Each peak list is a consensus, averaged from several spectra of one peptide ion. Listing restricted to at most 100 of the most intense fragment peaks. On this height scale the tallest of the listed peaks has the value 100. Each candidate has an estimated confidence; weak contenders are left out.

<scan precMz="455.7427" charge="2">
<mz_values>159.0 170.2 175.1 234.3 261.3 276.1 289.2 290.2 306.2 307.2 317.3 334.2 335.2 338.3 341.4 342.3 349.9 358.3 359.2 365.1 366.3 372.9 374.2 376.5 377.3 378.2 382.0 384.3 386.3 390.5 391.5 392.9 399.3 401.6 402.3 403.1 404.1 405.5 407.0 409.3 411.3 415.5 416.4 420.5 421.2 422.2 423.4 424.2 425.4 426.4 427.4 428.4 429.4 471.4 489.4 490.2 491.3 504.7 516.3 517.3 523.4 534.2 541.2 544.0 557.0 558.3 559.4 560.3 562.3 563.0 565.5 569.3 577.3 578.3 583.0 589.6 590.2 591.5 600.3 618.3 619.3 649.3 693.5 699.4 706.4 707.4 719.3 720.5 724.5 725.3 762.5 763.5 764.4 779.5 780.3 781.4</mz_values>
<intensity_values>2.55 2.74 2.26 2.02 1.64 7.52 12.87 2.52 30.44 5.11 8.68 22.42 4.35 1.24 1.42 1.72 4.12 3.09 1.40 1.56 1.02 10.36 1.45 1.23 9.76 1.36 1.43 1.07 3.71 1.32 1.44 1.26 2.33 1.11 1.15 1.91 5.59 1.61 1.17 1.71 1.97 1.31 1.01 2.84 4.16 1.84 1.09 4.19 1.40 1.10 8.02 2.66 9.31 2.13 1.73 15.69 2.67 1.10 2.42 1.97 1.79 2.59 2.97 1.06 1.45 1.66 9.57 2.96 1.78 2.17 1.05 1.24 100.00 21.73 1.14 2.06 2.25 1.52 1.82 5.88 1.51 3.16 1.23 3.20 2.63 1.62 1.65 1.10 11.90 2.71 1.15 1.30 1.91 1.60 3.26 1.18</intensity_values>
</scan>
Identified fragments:
y1 +R 175.1
y2 +T 276.1
y3 +T 377.3
y4 +L 490.2
y5 +S 577.3
y5++ 289.2
y6 +F 724.5
b2 +WF 334.2
b3 +S 421.2
b4 +L 534.2
y5-H2O 559.4
y6-H2O 706.4
b4-H2O 516.3
a2 306.2
y3 13C 378.2
y4 13C 491.3
y5 13C 578.3
Sequence: WFSLTTR, 99%
Explained intensity: 58%; Source protein: Putative lipoprotein AcfD homolog (yghJ, P0CK95); Species: Escherichia coli; Residues whose order the peaks leave open: none

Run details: Biological source: Escherichia coli. MS/MS fragmentation: CID. Expect fragment mass errors of up to 0.5 m/z.